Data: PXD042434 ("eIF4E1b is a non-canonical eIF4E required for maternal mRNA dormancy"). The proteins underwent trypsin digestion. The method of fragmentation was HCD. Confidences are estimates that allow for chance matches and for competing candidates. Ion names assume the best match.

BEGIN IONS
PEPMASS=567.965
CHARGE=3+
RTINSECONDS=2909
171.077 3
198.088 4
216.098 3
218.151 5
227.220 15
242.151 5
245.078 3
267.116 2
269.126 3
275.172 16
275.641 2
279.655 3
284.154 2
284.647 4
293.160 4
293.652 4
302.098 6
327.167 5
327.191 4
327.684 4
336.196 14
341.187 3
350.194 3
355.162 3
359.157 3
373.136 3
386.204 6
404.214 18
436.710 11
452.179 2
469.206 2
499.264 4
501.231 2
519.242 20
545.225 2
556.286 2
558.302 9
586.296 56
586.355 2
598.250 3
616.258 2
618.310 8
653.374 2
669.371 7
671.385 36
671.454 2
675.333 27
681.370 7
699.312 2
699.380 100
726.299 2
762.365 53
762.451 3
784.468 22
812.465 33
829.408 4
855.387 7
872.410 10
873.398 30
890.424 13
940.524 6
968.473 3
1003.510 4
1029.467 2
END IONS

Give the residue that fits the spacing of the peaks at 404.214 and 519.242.
Peak-to-peak difference 115.028; matches aspartate (D), residue mass 115.027.

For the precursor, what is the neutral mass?
1700.873 Da, which is the difference m/z − 1.00728 multiplied by 3.

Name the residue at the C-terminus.
Lysine [K].

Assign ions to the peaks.
- y2, 218.151
- y3, 275.172
- y4, 404.214
- y5, 519.242
- y6, 618.310
- y7, 675.333
- y8, 762.365
- y9, 890.424
- y10, 1003.510
- b4, 499.264
- b5, 586.296
- b5^2, 293.652
- b6, 699.380
- b6^2, 350.194
- b7, 812.465
- b8, 940.524
- y4-18, 386.204
- y5-18, 501.231
- y9-18, 872.410
- y9-17, 873.398
- y9-18^2, 436.710
- b2-17, 269.126
- b5-18^2, 284.647
- b6-18, 681.370
- b6-18^2, 341.187
- a5, 558.302
- a6, 671.385
- a7, 784.468
- int. QS-18, 198.088
- int. QS, 216.098
- int. IQ, 242.151
- int. DE, 245.078
- int. DEG, 302.098
- int. SGVD, 359.157
- int. DEGA, 373.136

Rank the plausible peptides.
ERVNSLIQSGVDEGAK (very high)

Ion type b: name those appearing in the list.
b4, b5, b6, b7 and b8.

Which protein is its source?
Methylmalonate-semialdehyde/malonate-semialdehyde dehydrogenase [acylating], mitochondrial (aldh6a1, Q6DHT4), residues 355 to 370.

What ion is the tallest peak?
m/z 699.380 is due to b6, that is, the first 6 residues (ERVNSL), charge 1+.